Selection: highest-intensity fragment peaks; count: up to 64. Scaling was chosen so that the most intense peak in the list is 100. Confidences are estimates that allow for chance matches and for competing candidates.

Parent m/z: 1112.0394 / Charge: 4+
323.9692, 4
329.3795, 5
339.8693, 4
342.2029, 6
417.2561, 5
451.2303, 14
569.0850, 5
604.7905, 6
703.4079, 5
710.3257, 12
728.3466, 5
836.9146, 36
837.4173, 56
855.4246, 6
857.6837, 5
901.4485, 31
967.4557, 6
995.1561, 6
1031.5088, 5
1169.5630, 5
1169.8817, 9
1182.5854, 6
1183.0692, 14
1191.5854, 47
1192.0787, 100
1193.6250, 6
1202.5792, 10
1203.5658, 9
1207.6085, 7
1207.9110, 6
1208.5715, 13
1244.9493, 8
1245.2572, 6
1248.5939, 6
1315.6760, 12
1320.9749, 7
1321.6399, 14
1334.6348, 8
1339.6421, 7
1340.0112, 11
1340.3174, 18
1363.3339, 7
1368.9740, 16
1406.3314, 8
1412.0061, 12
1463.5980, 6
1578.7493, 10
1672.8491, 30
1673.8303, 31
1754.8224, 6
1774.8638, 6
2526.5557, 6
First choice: VIESGPDQLNDNEYTKFIPPNYHTPPYLTAEPEVTYHR (0.60)
Assigned peaks: 901.4485 y7; 451.2303 y7++; 1202.5792 y10; 1315.6760 y11; 1672.8491 y14; 836.9146 y14++; 1191.5854 y20++; 1321.6399 y22++; 1169.5630 y29+++; 1339.6421 y34+++; 342.2029 b3; 1182.5854 y20-H2O++; 1183.0692 y20-NH3++; 967.4557 b17-NH3++; 710.3257 internal PPNYHT; 837.4173 y14++ isotope; 1192.0787 y20++ isotope

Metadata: The study covers Homo sapiens and Mus musculus. Protease used: trypsin. Measurements were performed with Q Exactive as the instrument.